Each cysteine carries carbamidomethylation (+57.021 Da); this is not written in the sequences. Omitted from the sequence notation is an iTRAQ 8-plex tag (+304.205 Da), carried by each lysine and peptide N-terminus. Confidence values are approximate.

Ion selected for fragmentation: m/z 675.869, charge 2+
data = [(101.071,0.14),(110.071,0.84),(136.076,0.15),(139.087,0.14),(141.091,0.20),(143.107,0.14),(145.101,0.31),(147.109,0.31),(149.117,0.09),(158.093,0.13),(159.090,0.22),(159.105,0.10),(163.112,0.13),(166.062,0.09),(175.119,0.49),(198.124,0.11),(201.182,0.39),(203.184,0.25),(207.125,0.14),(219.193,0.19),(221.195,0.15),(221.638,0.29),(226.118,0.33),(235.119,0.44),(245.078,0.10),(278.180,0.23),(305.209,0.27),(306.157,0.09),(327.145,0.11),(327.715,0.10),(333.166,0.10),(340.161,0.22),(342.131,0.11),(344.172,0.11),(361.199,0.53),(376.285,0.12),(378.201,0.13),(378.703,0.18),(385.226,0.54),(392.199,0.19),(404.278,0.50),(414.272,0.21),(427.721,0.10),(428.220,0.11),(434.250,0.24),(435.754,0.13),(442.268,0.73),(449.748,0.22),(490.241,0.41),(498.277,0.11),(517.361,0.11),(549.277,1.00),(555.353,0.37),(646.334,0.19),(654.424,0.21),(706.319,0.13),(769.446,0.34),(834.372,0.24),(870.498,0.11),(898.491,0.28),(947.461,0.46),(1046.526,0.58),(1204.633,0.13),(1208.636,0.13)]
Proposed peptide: VIQTDEWR
Est. probability: 99%
Other candidates: none
Modified residues: only the fixed ones
Elemental formula: C53[13C]7H95N16[15N]O18
Calculated mass: 1349.7246 Da
Neutral mass: 1349.723 Da
Peaks accounted for:
  101.071 imm Q
  158.093 y1-NH3
  159.090 imm W
  175.119 y1
  344.172 y2-NH3
  361.199 y2
  376.285 a1
  404.278 b1
  490.241 y3
  517.361 b2
  706.319 y5
  834.372 y6
  947.461 y7

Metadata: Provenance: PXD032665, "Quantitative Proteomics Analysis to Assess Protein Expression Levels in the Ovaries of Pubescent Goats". The biological material was derived from Capra hircus. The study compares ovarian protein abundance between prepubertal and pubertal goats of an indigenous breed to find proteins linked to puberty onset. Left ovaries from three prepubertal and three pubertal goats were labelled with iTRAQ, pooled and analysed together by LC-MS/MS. Conditions of this sample: strain: Anhui white goat; material: ovary; itraq mix: prepubertal and pubertal ovaries. Digest: trypsin. Acquisition was done on Q Exactive HF.